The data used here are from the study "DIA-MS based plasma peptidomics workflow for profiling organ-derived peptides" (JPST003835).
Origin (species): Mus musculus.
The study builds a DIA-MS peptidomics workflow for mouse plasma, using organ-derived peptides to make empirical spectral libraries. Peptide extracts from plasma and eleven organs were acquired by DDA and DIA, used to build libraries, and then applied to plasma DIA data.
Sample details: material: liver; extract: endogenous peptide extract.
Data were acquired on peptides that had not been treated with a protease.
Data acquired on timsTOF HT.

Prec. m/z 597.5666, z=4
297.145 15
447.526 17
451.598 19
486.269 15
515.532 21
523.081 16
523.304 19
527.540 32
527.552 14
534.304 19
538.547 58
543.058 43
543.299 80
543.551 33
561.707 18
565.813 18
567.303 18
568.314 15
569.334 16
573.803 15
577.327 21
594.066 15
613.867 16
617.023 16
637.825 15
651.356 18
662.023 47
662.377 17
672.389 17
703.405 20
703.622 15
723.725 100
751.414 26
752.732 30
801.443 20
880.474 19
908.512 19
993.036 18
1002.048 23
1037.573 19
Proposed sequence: MSPAQLGTTIYKEFEKRKM(ox)L - good
Mods: oxidation on M19
Molecular formula: C106H175N27O31S2
Bond coverage: 5 of 19
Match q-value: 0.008
Measured neutral mass: 2386.237 Da
Fragment assignments:
| m/z | ion |
|---|---|
| 568.314 | y13^3 |
| 637.825 | b12-NH3^2 |
| 723.725 | y18^3 |
| 752.732 | b19^3 |
| 801.443 | y12^2 |
| 880.474 | y14^2 |